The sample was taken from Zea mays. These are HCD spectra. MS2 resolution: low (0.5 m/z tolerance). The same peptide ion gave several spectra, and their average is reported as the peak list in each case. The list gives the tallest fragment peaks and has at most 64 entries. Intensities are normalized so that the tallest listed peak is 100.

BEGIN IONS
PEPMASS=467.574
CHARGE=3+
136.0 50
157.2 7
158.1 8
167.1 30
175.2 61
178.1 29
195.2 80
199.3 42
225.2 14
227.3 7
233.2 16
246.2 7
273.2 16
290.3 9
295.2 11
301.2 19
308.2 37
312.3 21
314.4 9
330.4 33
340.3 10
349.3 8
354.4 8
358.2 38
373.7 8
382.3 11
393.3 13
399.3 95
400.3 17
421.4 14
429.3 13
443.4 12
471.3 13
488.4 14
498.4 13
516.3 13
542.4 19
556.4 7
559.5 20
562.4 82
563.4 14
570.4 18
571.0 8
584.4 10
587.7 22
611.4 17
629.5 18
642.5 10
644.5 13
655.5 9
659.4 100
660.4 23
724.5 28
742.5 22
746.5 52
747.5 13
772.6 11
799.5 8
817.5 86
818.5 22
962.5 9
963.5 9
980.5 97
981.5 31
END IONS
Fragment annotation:
m/z 136.0: immonium Y
m/z 175.2: y1+
m/z 199.3: a2+
m/z 227.3: b2+
m/z 295.2: y2-NH3+
m/z 312.3: y2+
m/z 330.4: y5++
m/z 382.3: y3-NH3+
m/z 393.3: a4+
m/z 399.3: y3+
m/z 400.3: y3+ 13C
m/z 421.4: b4+
m/z 556.4: a5+
m/z 559.5: y9++
m/z 562.4: y4+
m/z 563.4: y4+ 13C
m/z 584.4: b5+
m/z 644.5: y11++
m/z 655.5: b6+
m/z 659.4: y5+
m/z 660.4: y5+ 13C
m/z 724.5: b7-H2O+
m/z 742.5: b7+
m/z 746.5: y6+
m/z 747.5: y6+ 13C
m/z 799.5: y7-H2O+
m/z 817.5: y7+
m/z 818.5: y7+ 13C
m/z 962.5: y8-H2O+
m/z 963.5: y8-NH3+
m/z 980.5: y8+
m/z 981.5: y8+ 13C
Match: ILGHYASPYSHR
Chance of being right: 99%
Calculated mass: 1399.6997 Da
Bond coverage: 11 of 11
Residues whose order the peaks leave open: none